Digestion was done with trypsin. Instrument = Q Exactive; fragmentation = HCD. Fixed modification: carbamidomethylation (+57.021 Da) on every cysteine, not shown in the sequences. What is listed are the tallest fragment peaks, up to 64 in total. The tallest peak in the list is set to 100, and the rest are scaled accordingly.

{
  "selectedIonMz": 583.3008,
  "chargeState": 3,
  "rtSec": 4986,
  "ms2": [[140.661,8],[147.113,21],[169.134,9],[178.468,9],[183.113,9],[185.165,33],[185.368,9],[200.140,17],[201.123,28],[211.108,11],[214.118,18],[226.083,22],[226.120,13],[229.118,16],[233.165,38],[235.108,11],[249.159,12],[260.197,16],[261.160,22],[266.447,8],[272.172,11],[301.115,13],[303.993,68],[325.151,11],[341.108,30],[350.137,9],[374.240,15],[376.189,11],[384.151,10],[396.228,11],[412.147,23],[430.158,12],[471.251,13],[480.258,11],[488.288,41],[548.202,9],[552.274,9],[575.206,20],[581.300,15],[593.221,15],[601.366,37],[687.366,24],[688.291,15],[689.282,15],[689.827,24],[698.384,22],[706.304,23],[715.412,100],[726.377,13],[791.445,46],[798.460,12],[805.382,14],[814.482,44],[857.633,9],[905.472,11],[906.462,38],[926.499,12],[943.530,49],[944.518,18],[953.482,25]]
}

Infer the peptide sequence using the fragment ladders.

The precursor is at m/z 583.3008, its charge is 3+, and its neutral mass is 1746.881 Da.

Beginning at water plus a proton (19.018), read the y ions from the C-terminus:
y1 147.113: +128.095 = K
y2 260.197: +113.084 = L/I
y3 374.240: +114.043 = N
y4 488.288: +114.048 = N
y5 601.366: +113.078 = L/I
y6 715.412: +114.046 = N
y7 814.482: +99.070 = V
y8 943.530: +129.048 = E
How far from the last y ion to MH+? 804.36 = a stretch of undetermined residues

b series, N-terminal end first, starting from the mass of a proton (1.007):
b? 430.158: +429.151 = a stretch of undetermined residues
b? 593.221: +163.063 = Y
b? 706.304: +113.083 = L/I
b? 805.382: +99.078 = V

That gives [429.151]YLVEVNLNNLK; these steps do not settle the rest. L stands for leucine or isoleucine, which have the same mass.

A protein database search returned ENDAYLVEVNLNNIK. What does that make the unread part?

429.151 = ENDA (calculated 429.150)
Its calculated mass is 1746.879 Da, and the precursor gives 1746.881.

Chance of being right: 99%
Explained peaks: y1 at 147.113, internal-VE-CO at 201.123, internal-VE-H2O at 211.108, internal-VN at 214.118, b2-H2O at 226.083, internal-VE at 229.118, internal-AY at 235.108, y2 at 260.197, internal-NDA at 301.115, b3-H2O at 341.108, internal-DAY at 350.137, y3 at 374.240, b4-H2O at 412.147, b4 at 430.158, y4-NH3 at 471.251, y4 at 488.288, b5-H2O at 575.206, b5 at 593.221, y5 at 601.366, b6-H2O at 688.291, b6-NH3 at 689.282, y6-NH3 at 698.384, b6 at 706.304, y6 at 715.412, b7 at 805.382, y7 at 814.482, y8-NH3 at 926.499, y8 at 943.530